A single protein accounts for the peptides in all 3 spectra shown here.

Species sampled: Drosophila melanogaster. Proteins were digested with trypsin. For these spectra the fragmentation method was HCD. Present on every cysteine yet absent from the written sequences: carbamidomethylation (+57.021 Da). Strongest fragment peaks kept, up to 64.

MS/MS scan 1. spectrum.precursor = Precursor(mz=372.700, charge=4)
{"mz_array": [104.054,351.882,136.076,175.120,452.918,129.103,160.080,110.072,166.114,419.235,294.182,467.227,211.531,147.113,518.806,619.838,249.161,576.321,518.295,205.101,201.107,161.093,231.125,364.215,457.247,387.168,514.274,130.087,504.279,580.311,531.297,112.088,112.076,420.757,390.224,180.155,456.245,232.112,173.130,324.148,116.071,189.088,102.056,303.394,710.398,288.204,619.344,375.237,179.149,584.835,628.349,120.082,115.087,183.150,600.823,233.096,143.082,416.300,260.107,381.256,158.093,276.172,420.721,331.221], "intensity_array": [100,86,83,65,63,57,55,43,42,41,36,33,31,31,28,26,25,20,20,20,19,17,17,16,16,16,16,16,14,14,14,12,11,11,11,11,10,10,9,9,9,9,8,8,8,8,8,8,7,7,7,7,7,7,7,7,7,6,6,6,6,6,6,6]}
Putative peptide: MTSDGRLPVAERR (confidence 0.99)
What each peak is: y1 (175.12), y2 (331.22), y2^2+ (166.11), y4 (531.30), y6^2+ (364.22), y7^2+ (420.76), y9^3+ (351.88), y10^2+ (584.84), y10^3+ (390.22), y11^2+ (628.35), y11^3+ (419.24), y12^3+ (452.92), b2 (233.10), y1-NH3 (158.09), y4-NH3 (514.27), y6-NH3 (710.40), y9-NH3^2+ (518.81), y10-NH3^2+ (576.32), y11-H2O^2+ (619.34), y11-NH3^2+ (619.84), a2 (205.10), TS-CO internal (161.09), TS internal (189.09), E immonium (102.06), M immonium (104.05), R-NH3 immonium (112.09)

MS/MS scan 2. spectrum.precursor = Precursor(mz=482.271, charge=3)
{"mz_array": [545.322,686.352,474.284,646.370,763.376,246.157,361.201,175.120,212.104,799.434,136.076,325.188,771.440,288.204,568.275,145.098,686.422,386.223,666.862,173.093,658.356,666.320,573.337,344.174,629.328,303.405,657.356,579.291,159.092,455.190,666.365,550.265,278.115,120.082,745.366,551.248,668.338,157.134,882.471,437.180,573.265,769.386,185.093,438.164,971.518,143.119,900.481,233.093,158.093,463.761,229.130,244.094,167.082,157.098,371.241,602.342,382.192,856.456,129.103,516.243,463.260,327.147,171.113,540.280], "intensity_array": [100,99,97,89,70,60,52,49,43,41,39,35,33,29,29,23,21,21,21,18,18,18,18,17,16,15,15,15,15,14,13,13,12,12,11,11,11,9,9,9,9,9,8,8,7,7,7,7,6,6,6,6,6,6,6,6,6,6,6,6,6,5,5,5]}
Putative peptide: ITREEGLTALWR (confidence 0.99)
What each peak is: y1 (175.12), y2 (361.20), y3 (474.28), y4 (545.32), y5 (646.37), y11^2+ (666.37), b3 (371.24), b5 (629.33), b6 (686.35), b7 (799.43), b8 (900.48), b9 (971.52), y1-NH3 (158.09), y2-NH3 (344.17), y3-NH3^2+ (229.13), y11-H2O^2+ (657.36), b6-H2O (668.34), b8-H2O (882.47), a6 (658.36), a7 (771.44), GL-CO internal (143.12), TA-CO internal (145.10), GL internal (171.11), TA internal (173.09), TREE internal (516.24), W immonium (159.09), y11^2+ 13C (666.86)
Likely also present: ENPNLIPSAFDAR (3+, m/z 481.92): b2 (244.09), y2 (246.16), b4 (455.19), b5 (568.28), y5 (579.29), y6 (666.32), y7 (763.38)

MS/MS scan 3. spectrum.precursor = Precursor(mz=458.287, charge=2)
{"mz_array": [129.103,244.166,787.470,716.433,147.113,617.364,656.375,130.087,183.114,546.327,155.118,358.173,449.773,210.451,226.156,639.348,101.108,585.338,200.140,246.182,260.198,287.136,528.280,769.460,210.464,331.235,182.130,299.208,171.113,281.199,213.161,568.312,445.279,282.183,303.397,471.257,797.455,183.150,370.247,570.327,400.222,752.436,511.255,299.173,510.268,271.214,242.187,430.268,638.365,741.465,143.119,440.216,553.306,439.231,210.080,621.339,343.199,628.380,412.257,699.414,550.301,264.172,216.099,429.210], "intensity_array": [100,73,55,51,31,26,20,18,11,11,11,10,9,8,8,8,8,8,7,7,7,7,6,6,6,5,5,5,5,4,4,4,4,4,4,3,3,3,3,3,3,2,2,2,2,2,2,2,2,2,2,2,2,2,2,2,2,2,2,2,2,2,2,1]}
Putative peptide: KAVATNAIK (confidence 0.99)
What each peak is: y1 (147.11), y2 (260.20), y3 (331.24), y4 (445.28), y5 (546.33), y6 (617.36), y7 (716.43), y8 (787.47), b2 (200.14), b3 (299.21), b4 (370.25), b6 (585.34), b7 (656.38), b8 (769.46), y1-H2O (129.10), y1-NH3 (130.09), y2-H2O (242.19), b2-H2O (182.13), b2-NH3 (183.11), b3-H2O (281.20), b3-NH3 (282.18), b6-NH3 (568.31), b7-H2O (638.37), b7-NH3 (639.35), b8-NH3 (752.44), a1 (101.11), a3 (271.21), a7 (628.38), a8 (741.47), p-NH3^2+ (449.77), AV-CO internal (143.12), AV internal (171.11), TN internal (216.10), ATN internal (287.14), NAI internal (299.17), AVAT internal (343.20), ATNA internal (358.17), TNAI internal (400.22)

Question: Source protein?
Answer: Mitochondrial 2-oxoglutarate/malate carrier protein (Dmel\CG1907, Q9VAJ9).

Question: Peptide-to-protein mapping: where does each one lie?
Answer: KAVATNAIK (12-20), MTSDGRLPVAERR (143-155), ITREEGLTALWR (167-178).

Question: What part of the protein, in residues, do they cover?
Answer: Sequence coverage: 34/317 residues, 11%.